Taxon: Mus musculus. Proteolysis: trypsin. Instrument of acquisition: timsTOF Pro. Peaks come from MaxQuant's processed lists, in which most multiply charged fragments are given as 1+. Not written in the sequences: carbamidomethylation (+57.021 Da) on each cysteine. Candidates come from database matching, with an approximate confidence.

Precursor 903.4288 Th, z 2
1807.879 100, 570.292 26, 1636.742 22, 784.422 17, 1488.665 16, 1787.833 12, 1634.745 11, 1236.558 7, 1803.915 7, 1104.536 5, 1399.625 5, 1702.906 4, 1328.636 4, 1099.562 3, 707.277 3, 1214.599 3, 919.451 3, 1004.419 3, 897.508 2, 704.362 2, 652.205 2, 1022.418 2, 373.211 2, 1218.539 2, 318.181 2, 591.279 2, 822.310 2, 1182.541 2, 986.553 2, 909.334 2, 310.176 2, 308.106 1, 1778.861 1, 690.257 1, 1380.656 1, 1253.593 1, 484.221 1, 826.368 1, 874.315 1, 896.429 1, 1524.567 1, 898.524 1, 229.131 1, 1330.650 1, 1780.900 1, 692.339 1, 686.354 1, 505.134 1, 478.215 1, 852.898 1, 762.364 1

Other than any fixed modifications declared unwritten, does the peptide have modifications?
Yes. Modification(s): hydroxyisobutyrylation on K10.

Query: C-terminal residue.
K = lysine.

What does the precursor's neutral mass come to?
The calculation (m/z − 1.00728) × 2 returns 1804.843 Da.

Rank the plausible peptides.
GIFCNDDSIK[hydroxyisobutyryl]YPYK
Probability correct: 0.90

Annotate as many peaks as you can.
310.18 -> y2+, 318.18 -> b3+, 478.22 -> b4+, 505.13 -> int CNDD, 570.29 -> y4+, 690.26 -> b6-NH3+, 707.28 -> b6+, 784.42 -> y5+, 822.31 -> b7+, 897.51 -> y6+, 909.33 -> b8+, 1004.42 -> b9-H2O+, 1022.42 -> b9+, 1099.56 -> y8+, 1214.60 -> y9+, 1218.54 -> b10-H2O+, 1236.56 -> b10+, 1328.64 -> y10+, 1399.63 -> b11+, 1488.67 -> y11+

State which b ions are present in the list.
b3, b4, b6, b7, b8, b9, b10 and b11.

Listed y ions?
y2, y4, y5, y6, y8, y9, y10 and y11.